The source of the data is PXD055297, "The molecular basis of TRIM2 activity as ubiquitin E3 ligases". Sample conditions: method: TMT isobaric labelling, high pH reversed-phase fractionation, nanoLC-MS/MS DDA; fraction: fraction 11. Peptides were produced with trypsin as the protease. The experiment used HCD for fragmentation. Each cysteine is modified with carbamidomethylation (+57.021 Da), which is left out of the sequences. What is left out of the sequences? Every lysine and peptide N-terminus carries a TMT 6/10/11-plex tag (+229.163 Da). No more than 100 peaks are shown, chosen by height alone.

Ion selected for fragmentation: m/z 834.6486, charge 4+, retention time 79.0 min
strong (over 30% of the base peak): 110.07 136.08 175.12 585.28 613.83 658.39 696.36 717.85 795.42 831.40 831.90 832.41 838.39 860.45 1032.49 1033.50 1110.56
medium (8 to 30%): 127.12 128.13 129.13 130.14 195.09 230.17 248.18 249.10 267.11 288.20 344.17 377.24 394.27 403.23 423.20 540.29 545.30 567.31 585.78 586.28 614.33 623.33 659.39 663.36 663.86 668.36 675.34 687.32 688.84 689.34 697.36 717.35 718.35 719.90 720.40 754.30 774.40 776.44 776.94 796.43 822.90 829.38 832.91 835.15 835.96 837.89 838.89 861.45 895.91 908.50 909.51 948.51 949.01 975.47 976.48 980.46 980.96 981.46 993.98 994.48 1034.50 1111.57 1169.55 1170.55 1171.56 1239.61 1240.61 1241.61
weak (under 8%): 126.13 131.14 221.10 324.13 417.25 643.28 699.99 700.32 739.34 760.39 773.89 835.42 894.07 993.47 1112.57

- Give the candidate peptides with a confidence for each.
  FW[+3.9949]EVISDEHGIDPTGSYHGDSDLQLER
ID confidence: 90%

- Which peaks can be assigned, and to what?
    110.07 immonium H
  126.13 tag reporter
  127.12 tag reporter
  128.13 tag reporter
  129.13 tag reporter
  130.14 tag reporter
  131.14 tag reporter
  136.08 immonium Y
  175.12 y1+
  195.09 int HG
  230.17 whole tag
  249.10 int EH-H2O
  267.11 int EH
  324.13 int EHG
  377.24 b1+
  417.25 y3+
  423.20 int HGID
  545.30 y4+
  567.31 b2+
  585.28 y10++
  585.78 y10++ iso1
  586.28 y10++ iso2
  643.28 int PTGSYH
  658.39 y5+
  659.39 y5+ iso1
  668.36 a3+
  688.84 b9++
  689.34 b9++ iso1
  696.36 b3+
  697.36 b3+ iso1
  717.35 b10++
  717.85 b10++ iso1
  718.35 b10++ iso2
  773.89 b11++
  795.42 b4+
  796.43 b4+ iso1
  831.40 b12++
  831.90 b12++ iso1
  832.41 b12++ iso2
  832.91 b12++ iso3
  837.89 y15++
  838.39 y15++ iso1
  838.89 y15++ iso2
  860.45 y7+
  861.45 y7+ iso1
  908.50 b5+
  909.51 b5+ iso1
  975.47 y8+
  976.48 y8+ iso1
  980.46 y18++
  980.96 y18++ iso1
  981.46 y18++ iso2
  993.47 b16-H2O++
  993.98 b16-H2O++ iso1
  994.48 b16-H2O++ iso2
  1032.49 y9+
  1033.50 y9+ iso1
  1034.50 y9+ iso2
  1110.56 b7+
  1111.57 b7+ iso1
  1112.57 b7+ iso2
  1169.55 y10+
  1170.55 y10+ iso1
  1171.56 y10+ iso2
  1239.61 b8+
  1240.61 b8+ iso1
  1241.61 b8+ iso2

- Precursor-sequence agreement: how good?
  Computed m/z 834.6468, giving +2.1 ppm error.

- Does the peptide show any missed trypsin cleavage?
  No missed sites.

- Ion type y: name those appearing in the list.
  y1, y3, y4, y5, y7, y8, y9, y10, y15 and y18.